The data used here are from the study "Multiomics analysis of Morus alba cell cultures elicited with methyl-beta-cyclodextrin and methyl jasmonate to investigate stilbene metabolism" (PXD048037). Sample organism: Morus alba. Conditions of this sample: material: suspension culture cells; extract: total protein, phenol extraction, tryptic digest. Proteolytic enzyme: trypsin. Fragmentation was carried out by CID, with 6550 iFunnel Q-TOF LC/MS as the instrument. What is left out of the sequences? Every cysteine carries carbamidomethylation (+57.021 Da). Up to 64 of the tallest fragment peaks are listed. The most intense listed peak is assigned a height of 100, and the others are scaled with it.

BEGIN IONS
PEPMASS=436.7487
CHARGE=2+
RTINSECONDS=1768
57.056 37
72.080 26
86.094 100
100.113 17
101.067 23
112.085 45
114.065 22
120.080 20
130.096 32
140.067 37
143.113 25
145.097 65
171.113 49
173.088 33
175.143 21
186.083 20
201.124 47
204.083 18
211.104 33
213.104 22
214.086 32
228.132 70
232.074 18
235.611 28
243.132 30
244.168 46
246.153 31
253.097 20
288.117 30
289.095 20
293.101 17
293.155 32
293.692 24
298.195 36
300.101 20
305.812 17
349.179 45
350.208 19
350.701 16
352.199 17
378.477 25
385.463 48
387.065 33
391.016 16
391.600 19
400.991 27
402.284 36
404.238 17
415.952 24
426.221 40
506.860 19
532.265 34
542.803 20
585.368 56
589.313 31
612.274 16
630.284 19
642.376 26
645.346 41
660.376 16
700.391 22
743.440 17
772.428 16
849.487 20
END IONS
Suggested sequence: unidentified